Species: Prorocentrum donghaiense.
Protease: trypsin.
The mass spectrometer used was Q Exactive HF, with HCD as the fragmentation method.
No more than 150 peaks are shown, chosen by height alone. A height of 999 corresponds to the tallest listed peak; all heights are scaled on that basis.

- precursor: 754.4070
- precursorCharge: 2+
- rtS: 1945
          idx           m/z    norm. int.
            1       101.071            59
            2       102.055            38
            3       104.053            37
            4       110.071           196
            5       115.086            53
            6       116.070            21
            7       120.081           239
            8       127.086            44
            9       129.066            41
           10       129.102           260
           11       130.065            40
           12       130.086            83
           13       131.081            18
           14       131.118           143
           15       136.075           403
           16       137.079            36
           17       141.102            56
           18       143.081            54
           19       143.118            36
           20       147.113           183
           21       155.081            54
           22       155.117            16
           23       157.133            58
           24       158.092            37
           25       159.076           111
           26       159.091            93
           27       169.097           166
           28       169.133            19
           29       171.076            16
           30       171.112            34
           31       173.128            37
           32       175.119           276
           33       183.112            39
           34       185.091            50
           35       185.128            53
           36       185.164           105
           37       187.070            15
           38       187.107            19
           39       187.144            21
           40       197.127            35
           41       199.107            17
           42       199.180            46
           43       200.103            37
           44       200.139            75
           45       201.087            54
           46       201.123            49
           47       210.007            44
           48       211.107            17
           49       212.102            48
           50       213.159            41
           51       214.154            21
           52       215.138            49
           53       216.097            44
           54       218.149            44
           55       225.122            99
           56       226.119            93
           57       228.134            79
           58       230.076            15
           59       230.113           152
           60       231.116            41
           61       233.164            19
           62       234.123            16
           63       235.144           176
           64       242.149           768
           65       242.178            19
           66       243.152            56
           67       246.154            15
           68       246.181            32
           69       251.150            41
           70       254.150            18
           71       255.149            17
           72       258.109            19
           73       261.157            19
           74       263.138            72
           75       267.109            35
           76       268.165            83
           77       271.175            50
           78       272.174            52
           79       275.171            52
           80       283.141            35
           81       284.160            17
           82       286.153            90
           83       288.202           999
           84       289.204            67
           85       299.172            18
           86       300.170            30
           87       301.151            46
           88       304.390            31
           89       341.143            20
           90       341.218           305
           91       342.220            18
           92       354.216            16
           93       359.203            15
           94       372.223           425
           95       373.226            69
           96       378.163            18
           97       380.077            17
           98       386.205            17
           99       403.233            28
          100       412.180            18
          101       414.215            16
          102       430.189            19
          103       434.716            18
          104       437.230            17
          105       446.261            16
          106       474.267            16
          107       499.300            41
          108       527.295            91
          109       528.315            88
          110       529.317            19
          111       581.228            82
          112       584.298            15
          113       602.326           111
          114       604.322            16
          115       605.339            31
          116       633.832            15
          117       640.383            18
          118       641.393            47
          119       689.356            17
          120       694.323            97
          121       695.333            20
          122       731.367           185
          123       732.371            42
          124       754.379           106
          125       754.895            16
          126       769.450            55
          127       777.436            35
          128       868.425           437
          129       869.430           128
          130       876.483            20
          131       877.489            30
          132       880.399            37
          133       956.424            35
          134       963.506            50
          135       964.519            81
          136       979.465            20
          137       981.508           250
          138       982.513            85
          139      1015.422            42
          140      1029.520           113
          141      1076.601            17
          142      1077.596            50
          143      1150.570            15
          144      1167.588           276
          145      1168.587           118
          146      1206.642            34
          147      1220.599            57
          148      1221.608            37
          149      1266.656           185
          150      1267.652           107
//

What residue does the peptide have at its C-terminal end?
Arginine, written R.

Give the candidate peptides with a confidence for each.
IQVWLHEQADLR (prob. 99%)

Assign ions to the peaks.
175.119 -> y1, 288.202 -> y2, 403.233 -> y3, 474.267 -> y4, 602.326 -> y5, 731.367 -> y6, 868.425 -> y7, 434.716 -> y7^2+, 981.508 -> y8, 1167.588 -> y9, 584.298 -> y9^2+, 1266.656 -> y10, 633.832 -> y10^2+, 242.149 -> b2, 341.218 -> b3, 527.295 -> b4, 640.383 -> b5, 777.436 -> b6, 1220.599 -> b10, 158.092 -> y1-NH3, 271.175 -> y2-NH3, 386.205 -> y3-NH3, 963.506 -> y8-H2O, 1150.570 -> y9-NH3, 225.122 -> b2-NH3, 214.154 -> a2, 499.300 -> a4, 159.076 -> internal AD-CO, 187.070 -> internal AD, 200.103 -> internal QA, 200.139 -> internal QV-CO, 228.134 -> internal QV, 230.113 -> internal EQ-CO, 251.150 -> internal LH, 258.109 -> internal EQ, 267.109 -> internal HE, 272.174 -> internal WL-CO, 286.153 -> internal VW, 300.170 -> internal WL, 414.215 -> internal QVW, 437.230 -> internal WLH, 101.071 -> Imm-Q, 102.055 -> Imm-E, 110.071 -> Imm-H, 159.091 -> Imm-W, 231.116 -> internal EQ-CO 13C, 243.152 -> b2 13C, 289.204 -> y2 13C, 342.220 -> b3 13C, 732.371 -> y6 13C, 869.430 -> y7 13C, 982.513 -> y8 13C, 1168.587 -> y9 13C, 1221.608 -> b10 13C, 1267.652 -> y10 13C

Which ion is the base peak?
Peak m/z 288.202 -> y2: the last 2 residues (LR), charge 1+.

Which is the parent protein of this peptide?
Small nuclear ribonucleoprotein E (PCOR1329_LOCUS85101, A0ABN9YE81, Prorocentrum cordatum), residues 29 to 40.